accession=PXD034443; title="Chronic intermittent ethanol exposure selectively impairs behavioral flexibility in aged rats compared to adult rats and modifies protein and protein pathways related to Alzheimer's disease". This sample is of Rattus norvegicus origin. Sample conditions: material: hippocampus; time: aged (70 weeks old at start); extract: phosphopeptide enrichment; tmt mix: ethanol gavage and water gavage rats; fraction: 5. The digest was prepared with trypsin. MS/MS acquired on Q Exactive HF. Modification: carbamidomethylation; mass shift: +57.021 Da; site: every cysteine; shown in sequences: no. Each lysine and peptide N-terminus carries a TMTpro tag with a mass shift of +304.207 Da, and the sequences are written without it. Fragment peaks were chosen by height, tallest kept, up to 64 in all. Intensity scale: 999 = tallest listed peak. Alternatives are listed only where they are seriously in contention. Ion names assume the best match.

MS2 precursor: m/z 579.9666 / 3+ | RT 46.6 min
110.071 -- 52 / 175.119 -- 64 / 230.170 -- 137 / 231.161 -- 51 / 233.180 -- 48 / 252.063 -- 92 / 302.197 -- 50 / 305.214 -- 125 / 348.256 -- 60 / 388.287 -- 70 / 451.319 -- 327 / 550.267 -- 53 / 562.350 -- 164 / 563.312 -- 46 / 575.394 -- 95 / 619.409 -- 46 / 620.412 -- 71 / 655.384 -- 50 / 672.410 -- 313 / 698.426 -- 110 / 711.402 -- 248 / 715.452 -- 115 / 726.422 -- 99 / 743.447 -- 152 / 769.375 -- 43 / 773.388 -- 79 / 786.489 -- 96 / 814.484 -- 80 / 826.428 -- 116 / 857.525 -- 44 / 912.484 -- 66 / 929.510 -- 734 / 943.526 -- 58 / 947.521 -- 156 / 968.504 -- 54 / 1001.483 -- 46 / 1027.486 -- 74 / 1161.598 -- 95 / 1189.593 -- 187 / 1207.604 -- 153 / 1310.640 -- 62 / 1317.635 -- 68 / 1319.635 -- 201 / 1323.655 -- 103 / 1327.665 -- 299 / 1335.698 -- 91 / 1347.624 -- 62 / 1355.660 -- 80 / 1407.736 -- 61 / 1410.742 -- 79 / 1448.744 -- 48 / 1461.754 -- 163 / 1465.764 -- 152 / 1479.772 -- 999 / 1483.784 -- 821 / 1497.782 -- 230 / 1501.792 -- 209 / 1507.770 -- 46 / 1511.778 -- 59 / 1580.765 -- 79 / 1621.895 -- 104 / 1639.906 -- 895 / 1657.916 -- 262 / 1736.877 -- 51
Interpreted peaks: y1+ (451.319); y3+ (711.402); y4+ (826.428); y6+ (968.504); b1++ (231.161); b3++ (302.197); b7+ (1027.486); y2-H2O+ (562.350); b4-H3PO4+ (672.410); b5-H3PO4+ (743.447); b6-H3PO4+ (814.484); b7-H3PO4+ (929.510); b9-H3PO4+ (1189.593); a3+ (575.394); whole tag (305.214)
Shortlist:
- RAAS(+79.97)AADMEK	99%
Formula: C57[13C]14H123N16[15N]4O25PS
Monoisotopic mass: 1736.8778 Da
Precursor error: +0.1 ppm
Matched intensity: 28%
From protein: Brain-enriched guanylate kinase-associated protein (Begain, O88881)
Residues: 13-22
Protein's organism: Rattus norvegicus